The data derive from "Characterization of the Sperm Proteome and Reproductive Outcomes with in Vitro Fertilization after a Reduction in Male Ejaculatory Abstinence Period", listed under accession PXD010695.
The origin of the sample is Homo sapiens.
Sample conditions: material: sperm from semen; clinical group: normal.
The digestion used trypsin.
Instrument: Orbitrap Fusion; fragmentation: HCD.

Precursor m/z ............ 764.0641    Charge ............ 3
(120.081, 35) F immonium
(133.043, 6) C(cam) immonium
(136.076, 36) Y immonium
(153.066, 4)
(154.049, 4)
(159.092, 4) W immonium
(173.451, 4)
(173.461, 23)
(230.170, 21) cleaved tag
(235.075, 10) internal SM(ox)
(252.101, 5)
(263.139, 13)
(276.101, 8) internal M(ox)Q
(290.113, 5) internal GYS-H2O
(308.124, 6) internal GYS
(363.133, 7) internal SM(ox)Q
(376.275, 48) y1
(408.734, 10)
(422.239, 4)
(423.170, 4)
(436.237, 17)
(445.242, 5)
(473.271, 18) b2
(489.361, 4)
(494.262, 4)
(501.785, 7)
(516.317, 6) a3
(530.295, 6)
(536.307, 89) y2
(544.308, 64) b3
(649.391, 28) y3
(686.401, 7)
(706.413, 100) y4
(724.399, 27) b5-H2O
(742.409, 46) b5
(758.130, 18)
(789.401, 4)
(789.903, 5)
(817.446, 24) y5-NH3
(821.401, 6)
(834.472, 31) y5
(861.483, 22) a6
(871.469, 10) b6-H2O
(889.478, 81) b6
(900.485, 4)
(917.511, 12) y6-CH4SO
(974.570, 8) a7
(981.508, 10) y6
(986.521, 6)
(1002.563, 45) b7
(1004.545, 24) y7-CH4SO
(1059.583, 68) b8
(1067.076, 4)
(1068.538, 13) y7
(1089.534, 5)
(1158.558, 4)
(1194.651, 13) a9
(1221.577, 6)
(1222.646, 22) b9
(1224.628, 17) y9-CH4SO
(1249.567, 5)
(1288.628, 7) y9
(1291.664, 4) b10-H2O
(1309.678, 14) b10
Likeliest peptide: (tmt)-GWAPTFLGYSM(ox)QGLC(cam)K(tmt) (confidence 0.99)
Molecular formula: C99[13C]8H162N22[15N]2O27S2
Monoisotopic mass: 2289.1692 Da
Bonds covered: 13 of 15
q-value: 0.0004
Organism: Homo sapiens
Neutral mass: 2289.170 Da
Order not shown by the fragments: G1-W2, P4-T5